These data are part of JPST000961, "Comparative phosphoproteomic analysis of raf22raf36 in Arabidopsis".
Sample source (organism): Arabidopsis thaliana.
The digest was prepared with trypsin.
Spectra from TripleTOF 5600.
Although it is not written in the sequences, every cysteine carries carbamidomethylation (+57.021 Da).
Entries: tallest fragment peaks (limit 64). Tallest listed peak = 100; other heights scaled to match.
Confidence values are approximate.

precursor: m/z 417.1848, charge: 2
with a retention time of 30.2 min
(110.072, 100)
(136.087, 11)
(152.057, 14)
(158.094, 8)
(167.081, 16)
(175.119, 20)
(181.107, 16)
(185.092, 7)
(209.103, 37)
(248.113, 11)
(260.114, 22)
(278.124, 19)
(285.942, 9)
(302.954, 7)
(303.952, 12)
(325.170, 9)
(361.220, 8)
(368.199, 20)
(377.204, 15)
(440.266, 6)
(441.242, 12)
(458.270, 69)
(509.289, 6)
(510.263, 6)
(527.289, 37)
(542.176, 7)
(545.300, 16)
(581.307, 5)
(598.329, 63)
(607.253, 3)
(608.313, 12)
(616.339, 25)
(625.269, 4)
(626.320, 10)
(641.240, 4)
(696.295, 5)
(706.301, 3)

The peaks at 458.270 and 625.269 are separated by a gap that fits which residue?
Measured gap 166.999 versus residue mass 166.998: a match to serine (S) with phosphorylation.

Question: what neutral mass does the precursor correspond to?
A neutral mass of 832.355 Da follows from (m/z − 1.00728) × 2.

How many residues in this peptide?
Peptide length = 7 residues.

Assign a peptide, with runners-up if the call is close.
* HAS[Phospho]PSVR, near certain

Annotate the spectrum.
immonium H at 110.072 | y1-NH3 at 158.094 | int PS-H2O at 167.081 | y1 at 175.119 | a2 at 181.107 | int PS at 185.092 | b2 at 209.103 | b3-H3PO4 at 278.124 | y3 at 361.220 | precursor-H3PO4++ at 368.199 | y4-NH3 at 441.242 | y4 at 458.270 | y5-H3PO4 at 527.289 | b5-H2O at 542.176 | y6-H3PO4 at 598.329 | y5-H2O at 607.253 | y5 at 625.269 | b6-H2O at 641.240

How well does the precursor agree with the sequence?
We calculate m/z 417.1869, so the error is -5.1 ppm.